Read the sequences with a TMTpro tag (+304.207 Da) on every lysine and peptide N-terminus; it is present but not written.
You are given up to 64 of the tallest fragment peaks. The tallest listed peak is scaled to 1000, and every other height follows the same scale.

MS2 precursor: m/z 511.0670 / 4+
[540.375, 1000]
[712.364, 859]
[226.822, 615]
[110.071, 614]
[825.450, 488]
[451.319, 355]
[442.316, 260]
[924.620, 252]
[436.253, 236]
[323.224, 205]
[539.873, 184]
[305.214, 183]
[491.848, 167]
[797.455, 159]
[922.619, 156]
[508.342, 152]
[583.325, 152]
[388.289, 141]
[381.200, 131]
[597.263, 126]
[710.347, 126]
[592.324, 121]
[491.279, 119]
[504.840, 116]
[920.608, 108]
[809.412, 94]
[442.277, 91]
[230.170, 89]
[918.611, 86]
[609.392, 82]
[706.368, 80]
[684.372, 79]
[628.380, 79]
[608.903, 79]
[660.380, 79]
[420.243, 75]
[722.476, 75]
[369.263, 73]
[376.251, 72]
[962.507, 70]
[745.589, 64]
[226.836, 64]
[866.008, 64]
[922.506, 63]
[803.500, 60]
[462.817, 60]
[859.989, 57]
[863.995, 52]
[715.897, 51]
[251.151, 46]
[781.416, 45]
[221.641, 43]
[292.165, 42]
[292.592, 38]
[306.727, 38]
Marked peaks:
110.071 → Imm-H
251.151 → int. IH
305.214 → whole tag
436.253 → b(1)
442.316 → y(2)++
451.319 → y(1)
491.848 → y(3)++
540.375 → y(4)++
583.325 → b(2)
608.903 → y(5)++
684.372 → a(3)
712.364 → b(3)
797.455 → a(4)
803.500 → y(8)++
825.450 → b(4)
962.507 → b(5)
Putative peptide: MFEIHPVKK
Match probability: 0.99
Mods: only the fixed ones
Calculated mass: 2040.2376 Da
Bond coverage: 8 of 8
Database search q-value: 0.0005
Precursor neutral mass: 2040.239 Da
Stretches of unproven order: none

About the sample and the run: Protease for the digest: trypsin. MS/MS acquired on Orbitrap Fusion Lumos.